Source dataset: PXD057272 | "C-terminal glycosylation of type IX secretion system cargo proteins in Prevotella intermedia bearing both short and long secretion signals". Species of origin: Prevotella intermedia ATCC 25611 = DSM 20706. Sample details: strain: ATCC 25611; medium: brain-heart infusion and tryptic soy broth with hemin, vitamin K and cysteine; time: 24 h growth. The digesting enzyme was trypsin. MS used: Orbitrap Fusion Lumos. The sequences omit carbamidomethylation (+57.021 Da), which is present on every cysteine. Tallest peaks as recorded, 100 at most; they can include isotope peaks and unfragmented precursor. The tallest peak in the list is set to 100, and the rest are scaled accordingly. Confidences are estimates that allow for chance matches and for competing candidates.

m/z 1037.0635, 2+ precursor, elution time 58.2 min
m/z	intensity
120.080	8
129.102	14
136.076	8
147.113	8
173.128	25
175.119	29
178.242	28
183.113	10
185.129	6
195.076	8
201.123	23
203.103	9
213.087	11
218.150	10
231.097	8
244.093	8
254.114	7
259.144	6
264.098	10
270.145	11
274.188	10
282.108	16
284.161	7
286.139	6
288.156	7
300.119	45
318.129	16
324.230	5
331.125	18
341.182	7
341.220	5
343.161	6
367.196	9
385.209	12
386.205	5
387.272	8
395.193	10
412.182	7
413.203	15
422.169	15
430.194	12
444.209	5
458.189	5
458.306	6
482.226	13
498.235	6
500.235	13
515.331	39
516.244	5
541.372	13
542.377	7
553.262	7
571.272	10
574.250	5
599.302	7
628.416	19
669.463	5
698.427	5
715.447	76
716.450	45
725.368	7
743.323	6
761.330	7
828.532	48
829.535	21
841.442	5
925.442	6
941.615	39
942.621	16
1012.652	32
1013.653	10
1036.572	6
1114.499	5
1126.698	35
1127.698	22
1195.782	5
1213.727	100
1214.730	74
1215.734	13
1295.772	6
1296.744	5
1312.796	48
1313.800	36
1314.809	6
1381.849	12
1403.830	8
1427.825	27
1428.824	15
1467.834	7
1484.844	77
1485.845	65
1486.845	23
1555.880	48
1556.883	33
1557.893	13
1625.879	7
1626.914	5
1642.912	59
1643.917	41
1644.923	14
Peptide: ETSLSAGDVSNALISLGAIVR
Certainty: very high, 99%
Not ruled out: n/a
Molecular formula: C88H153N25O32
Monoisotopic mass: 2072.1113 Da
Precursor mass error: +0.5 ppm
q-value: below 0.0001
Neutral mass: 2072.112 Da
Annotated peaks:
  175.12 y1
  274.19 y2
  387.27 y3
  458.31 y4
  515.33 y5
  628.42 y6
  715.45 y7
  828.53 y8
  941.62 y9
  1012.65 y10
  1126.70 y11
  1213.73 y12
  1312.80 y13
  1427.83 y14
  1484.84 y15
  1555.88 y16
  1642.91 y17
  231.10 b2
  318.13 b3
  761.33 b8
  698.43 y7-NH3
  1295.77 y13-NH3
  1625.88 y17-NH3
  213.09 b2-H2O
  300.12 b3-H2O
  413.20 b4-H2O
  500.24 b5-H2O
  571.27 b6-H2O
  743.32 b8-H2O
  1114.50 b12-H2O
  203.10 a2
  173.13 internal SL-CO
  183.11 internal SL-H2O
  185.13 internal AL
  201.12 internal SL
  244.09 internal AGD
  270.15 internal SLS-H2O
  288.16 internal SLS
  331.13 internal SAGD
  341.22 internal GAIV
  343.16 internal AGDV
  386.21 internal SNAL
  716.45 y7 isotope
  829.54 y8 isotope
  942.62 y9 isotope
  1013.65 y10 isotope
  1127.70 y11 isotope
  1214.73 y12 isotope
  1215.73 y12 2nd isotope
  1313.80 y13 isotope
  1314.81 y13 2nd isotope
  1428.82 y14 isotope
  1485.85 y15 isotope
  1486.85 y15 2nd isotope
  1556.88 y16 isotope
  1557.89 y16 2nd isotope
  1643.92 y17 isotope
  1644.92 y17 2nd isotope